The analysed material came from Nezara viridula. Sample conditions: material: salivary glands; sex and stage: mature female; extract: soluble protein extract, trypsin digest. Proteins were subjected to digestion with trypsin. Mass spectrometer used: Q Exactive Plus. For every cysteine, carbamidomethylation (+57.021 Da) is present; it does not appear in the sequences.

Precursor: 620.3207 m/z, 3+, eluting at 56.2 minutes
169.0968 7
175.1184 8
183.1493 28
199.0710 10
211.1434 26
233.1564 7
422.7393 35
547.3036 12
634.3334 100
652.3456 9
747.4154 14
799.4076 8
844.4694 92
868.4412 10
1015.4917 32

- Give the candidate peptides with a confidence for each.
  IPMPVNFSEPLSMLQR [99%]

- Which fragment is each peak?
  175.1184 -> y1+; 183.1493 -> a2+; 211.1434 -> b2+; 422.7393 -> y7++; 547.3036 -> y4+; 634.3334 -> y5+; 652.3456 -> b6+; 747.4154 -> y6+; 799.4076 -> b7+; 844.4694 -> y7+; 868.4412 -> b8-H2O+; 1015.4917 -> b9+

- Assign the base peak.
  m/z 634.3334 is assigned as y5+, that is, the last 5 residues (SMLQR), charge 1+.